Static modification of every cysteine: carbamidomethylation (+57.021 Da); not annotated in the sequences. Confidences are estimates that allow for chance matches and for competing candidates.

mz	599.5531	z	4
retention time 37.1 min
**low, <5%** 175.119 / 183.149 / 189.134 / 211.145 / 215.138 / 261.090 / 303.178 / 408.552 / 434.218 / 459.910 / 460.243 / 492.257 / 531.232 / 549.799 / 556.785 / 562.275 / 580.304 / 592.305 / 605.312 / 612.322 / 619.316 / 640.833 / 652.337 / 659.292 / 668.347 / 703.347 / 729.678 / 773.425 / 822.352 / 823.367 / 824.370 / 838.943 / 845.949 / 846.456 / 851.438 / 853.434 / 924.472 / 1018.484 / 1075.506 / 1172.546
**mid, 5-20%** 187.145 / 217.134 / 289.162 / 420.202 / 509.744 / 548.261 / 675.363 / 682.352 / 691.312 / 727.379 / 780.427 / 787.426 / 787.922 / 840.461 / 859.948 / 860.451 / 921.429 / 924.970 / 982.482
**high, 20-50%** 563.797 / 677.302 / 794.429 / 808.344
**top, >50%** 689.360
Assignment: GGFGGGR[Dimethyl]R[Dimethyl]GGPGGPPGPLMEQMGGR, probability 0.35 or another sequence or form, probability 0.65
Precursor neutral mass: 2394.183 Da
Peak annotations: 175.119 (y1), 183.149 (int(PL-28)), 211.145 (int(PL)), 261.090 (int(ME)), 289.162 (y3), 408.552 (b14^3+), 420.202 (y4), 459.910 (b16^3+), 460.243 (b16^3+ isotope), 492.257 (b17^3+), 509.744 (y9^2+), 531.232 (y5-17), 548.261 (y5), 563.797 (b13^2+), 612.322 (b14^2+), 652.337 (b15-17^2+), 659.292 (y6-18), 677.302 (y6), 689.360 (b16^2+), 794.429 (b18^2+), 808.344 (y7), 840.461 (b9-18), 851.438 (b19-17^2+), 859.948 (b19^2+), 860.451 (b19^2+ isotope), 921.429 (y8), 924.472 (b20^2+), 924.970 (b20^2+ isotope), 1018.484 (y9), 1075.506 (y10), 1172.546 (y11)

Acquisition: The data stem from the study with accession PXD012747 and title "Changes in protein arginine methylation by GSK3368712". The sample was obtained from Homo sapiens. The protease here was trypsin. The fragmentation method was HCD.